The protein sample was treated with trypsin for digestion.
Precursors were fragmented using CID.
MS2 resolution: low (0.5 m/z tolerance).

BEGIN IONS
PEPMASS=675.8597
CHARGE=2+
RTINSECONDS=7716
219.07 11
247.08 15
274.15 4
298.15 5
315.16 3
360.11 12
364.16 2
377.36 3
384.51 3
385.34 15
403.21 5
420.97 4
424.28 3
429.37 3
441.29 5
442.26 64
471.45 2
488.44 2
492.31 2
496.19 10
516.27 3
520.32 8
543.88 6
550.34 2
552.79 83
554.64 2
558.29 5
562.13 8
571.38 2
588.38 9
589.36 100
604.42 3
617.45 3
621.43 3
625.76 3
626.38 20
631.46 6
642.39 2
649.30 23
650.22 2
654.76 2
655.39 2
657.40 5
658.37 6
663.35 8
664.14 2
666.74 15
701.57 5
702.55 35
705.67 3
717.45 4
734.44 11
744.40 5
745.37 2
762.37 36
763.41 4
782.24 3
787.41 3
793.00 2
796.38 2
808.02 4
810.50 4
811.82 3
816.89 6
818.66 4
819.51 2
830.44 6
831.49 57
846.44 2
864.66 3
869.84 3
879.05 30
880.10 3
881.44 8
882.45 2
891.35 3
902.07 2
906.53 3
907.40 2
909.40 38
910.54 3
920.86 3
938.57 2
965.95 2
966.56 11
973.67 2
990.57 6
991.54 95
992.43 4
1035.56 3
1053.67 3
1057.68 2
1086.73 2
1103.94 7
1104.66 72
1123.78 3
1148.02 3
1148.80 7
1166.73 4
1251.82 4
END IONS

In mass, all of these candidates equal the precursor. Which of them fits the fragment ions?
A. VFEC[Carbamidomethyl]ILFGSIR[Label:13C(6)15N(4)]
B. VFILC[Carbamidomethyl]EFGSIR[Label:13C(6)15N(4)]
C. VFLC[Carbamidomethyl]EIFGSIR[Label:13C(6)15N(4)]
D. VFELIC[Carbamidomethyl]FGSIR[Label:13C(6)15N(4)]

Option C. Matched b and y ions per candidate: 17 for A, 17 for B, 21 for C and 15 for D.

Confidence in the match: high, 99%
Peaks accounted for: 219.07 is a_2, 247.08 is b_2, 298.15 is y_2, 360.11 is b_3, 385.34 is y_3, 424.28 is y_4-H2O, 442.26 is y_4, 492.31 is a_4, 496.19 is y_8(2+), 520.32 is b_4, 552.79 is y_9(2+), 571.38 is y_5-H2O, 589.36 is y_5, 626.38 is y_10(2+), 649.30 is b_5, 650.22 is b_5 M+1, 666.74 is parent-H2O(2+), 702.55 is y_6, 734.44 is a_6, 744.40 is b_6-H2O, 745.37 is b_6-H2O M+1, 762.37 is b_6, 763.41 is b_6 M+1, 831.49 is y_7, 881.44 is a_7, 909.40 is b_7, 910.54 is b_7 M+1, 966.56 is b_8, 991.54 is y_8, 992.43 is y_8 M+1, 1035.56 is b_9-H2O, 1053.67 is b_9, 1104.66 is y_9, 1166.73 is b_10